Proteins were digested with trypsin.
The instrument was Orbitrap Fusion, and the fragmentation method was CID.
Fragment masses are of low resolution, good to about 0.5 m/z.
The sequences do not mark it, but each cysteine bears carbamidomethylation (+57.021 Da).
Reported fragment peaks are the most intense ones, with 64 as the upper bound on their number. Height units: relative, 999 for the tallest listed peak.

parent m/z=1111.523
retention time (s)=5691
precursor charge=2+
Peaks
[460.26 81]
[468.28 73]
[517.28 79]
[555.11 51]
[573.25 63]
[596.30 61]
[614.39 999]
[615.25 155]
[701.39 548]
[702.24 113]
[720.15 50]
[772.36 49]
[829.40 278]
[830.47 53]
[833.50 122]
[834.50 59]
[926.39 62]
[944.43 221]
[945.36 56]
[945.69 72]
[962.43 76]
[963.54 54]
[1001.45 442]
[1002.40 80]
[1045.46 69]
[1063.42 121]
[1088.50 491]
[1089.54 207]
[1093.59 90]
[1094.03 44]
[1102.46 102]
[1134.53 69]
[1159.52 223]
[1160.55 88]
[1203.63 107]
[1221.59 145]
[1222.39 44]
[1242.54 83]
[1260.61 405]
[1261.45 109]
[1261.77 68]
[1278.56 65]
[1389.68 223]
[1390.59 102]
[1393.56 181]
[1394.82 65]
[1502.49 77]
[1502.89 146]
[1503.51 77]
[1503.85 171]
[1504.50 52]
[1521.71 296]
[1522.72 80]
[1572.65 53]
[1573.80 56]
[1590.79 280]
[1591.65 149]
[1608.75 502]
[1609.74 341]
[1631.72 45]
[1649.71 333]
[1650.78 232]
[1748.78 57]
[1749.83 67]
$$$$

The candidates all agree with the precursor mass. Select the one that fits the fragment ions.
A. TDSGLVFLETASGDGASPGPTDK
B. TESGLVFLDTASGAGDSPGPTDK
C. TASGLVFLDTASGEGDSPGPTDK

A; TDSGLVFLETASGDGASPGPTDK. b and y ions matched in the spectrum: 26 for A, 16 for B and 8 for C.

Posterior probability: 99%
Fragment annotation:
460.26 → y4
517.28 → y5
573.25 → b6
596.30 → y6-H2O
614.39 → y6
615.25 → y6 M+1
701.39 → y7
702.24 → y7 M+1
772.36 → y8
829.40 → y9
830.47 → y9 M+1
833.50 → b8
834.50 → b8 M+1
926.39 → y10-H2O
944.43 → y10 or b9-H2O
962.43 → b9
963.54 → b9 M+1
1001.45 → y11
1002.40 → y11 M+1
1045.46 → b10-H2O
1063.42 → b10
1088.50 → y12
1089.54 → y12 M+1
1102.46 → parent-H2O²⁺
1134.53 → b11
1159.52 → y13
1160.55 → y13 M+1
1203.63 → b12-H2O
1221.59 → b12
1242.54 → y14-H2O
1260.61 → y14
1261.45 → y14 M+1
1278.56 → b13
1389.68 → y15
1390.59 → y15 M+1
1393.56 → b14
1502.89 → y16
1521.71 → b16
1522.72 → b16 M+1
1590.79 → b17-H2O
1591.65 → b17-H2O M+1
1608.75 → b17
1609.74 → b17 M+1
1631.72 → y17-H2O
1649.71 → y17
1650.78 → y17 M+1
1748.78 → y18
1749.83 → y18 M+1